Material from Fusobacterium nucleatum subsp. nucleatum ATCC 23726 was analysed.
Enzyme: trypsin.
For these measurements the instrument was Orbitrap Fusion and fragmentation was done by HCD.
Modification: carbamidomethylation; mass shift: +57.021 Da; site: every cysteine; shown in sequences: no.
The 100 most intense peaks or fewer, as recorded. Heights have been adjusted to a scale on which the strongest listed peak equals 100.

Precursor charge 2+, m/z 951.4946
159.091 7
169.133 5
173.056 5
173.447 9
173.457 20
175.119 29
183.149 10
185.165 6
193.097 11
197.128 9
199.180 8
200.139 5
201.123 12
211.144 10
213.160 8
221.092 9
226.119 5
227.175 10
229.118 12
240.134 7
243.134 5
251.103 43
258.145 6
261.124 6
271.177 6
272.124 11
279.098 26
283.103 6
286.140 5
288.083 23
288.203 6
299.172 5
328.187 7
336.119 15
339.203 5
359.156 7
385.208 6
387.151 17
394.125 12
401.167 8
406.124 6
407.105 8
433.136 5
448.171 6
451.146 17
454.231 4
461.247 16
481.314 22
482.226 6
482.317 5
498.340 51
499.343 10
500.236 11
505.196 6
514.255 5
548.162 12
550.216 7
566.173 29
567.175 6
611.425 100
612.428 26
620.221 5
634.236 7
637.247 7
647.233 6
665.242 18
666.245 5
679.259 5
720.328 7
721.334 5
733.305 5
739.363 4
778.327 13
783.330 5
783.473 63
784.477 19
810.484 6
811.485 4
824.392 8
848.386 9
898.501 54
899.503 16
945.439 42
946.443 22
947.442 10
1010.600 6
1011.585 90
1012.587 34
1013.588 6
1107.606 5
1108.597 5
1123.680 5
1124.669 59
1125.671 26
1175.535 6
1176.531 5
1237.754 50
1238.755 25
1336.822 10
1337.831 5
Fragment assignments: 175.119 = y1; 288.203 = y2; 498.340 = y4; 611.425 = y5; 783.473 = y7; 898.501 = y8; 1011.585 = y9; 1124.669 = y10; 1237.754 = y11; 1336.822 = y12; 279.098 = b2; 394.125 = b3; 451.146 = b4; 566.173 = b5; 665.242 = b6; 778.327 = b7; 271.177 = y2-NH3; 481.314 = y4-NH3; 433.136 = b4-H2O; 548.162 = b5-H2O; 647.233 = b6-H2O; 251.103 = a2; 637.247 = a6; 173.056 = internal DG; 183.149 = internal IP-CO; 185.165 = internal VL-CO; 199.180 = internal LI-CO; 201.123 = internal IN[Deamidated]-CO; 211.144 = internal IP; 213.160 = internal VL; 227.175 = internal LI; 229.118 = internal IN[Deamidated]; 272.124 = internal GDV; 286.140 = internal IN[Deamidated]G; 288.083 = internal DGD; 328.187 = internal DVL; 336.119 = internal YDG; 385.208 = internal GDVL; 387.151 = internal DGDV; 401.167 = internal IN[Deamidated]GD; 482.317 = y4-NH3+i; 499.343 = y4+i; 567.175 = b5+i; 612.428 = y5+i; 666.245 = b6+i; 784.477 = y7+i; 899.503 = y8+i; 1012.587 = y9+i; 1013.588 = y9+2i; 1125.671 = y10+i; 1238.755 = y11+i; 1337.831 = y12+i
Top candidate: DYDGDVLIIN[Deamidated]GDIPLIR
Match confidence: high, 99%
Alternatives: none close
Calculated mass: 1900.9782 Da | Precursor mass error: -1.9 ppm | Intensity explained: 74% | Bonds covered: 13 of 16 | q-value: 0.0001 | Protein: Bifunctional protein GlmU (glmU, Q8RHM3) | Order not fixed by the main ion series: D1-Y2, G11-D12, P14-L15